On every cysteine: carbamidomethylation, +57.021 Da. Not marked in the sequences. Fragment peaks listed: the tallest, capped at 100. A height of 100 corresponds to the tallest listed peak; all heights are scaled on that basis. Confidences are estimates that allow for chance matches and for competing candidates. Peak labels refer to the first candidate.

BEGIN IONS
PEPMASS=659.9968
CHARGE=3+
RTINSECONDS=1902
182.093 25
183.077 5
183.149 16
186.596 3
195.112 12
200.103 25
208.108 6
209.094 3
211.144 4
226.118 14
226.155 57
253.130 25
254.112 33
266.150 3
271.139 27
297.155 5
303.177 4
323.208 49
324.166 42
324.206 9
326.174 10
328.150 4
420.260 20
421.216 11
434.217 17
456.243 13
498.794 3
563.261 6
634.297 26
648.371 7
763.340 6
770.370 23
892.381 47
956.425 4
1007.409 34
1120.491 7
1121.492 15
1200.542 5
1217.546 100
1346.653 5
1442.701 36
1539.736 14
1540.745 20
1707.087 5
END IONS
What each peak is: 303.18: y(2) +QR; 434.22: y(3) +M; 563.26: y(4) +E; 634.30: y(5) +A; 763.34: y(6) +E; 892.38: y(7) +E; 1007.41: y(8) +D; 1120.49: y(9) +L; 1217.55: y(10) +P; 1442.70: y(12) +PK; 1539.74: y(13) +P; 770.37: y(13)++; 200.10: b(2) +QA; 271.14: b(3) +A; 182.09: b(2)-H2O; 183.08: b(2)-NH3; 253.13: b(3)-H2O; 254.11: b(3)-NH3; 324.17: b(4)-H2O; 421.22: b(5)-H2O; 183.15: int PL-CO; 195.11: int PP; 211.14: int PL; 226.16: int PK; 266.15: int APP; 323.21: int PPK; 420.26: int PPPK; 648.37: int PPKPLD; 1540.75: y(13) 13C
Candidate sequences: {"QAAAPPPKPLDEEAEMQR": 0.99}
PTMs: none
Chemical formula: C84H136N24O29S
Mass error: +3.0 ppm
Intensity explained: 87%
Bonds covered: 13 of 17
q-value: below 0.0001
Protein's organism: Leishmania mexicana
Neutral mass: 1976.969 Da

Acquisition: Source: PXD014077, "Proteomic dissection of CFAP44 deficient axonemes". The biological material was derived from Leishmania mexicana MHOM/GT/2001/U1103. Recorded for this sample: strain: MHOM/GT/2001/U1103 Cas9 T7; material: flagellar skeletons (axonemes) of promastigotes; genotype: parental (Cas9 T7); extract: detergent- and salt-insoluble flagellar skeleton fraction. Proteolysis: trypsin. Acquisition: HCD on Q Exactive.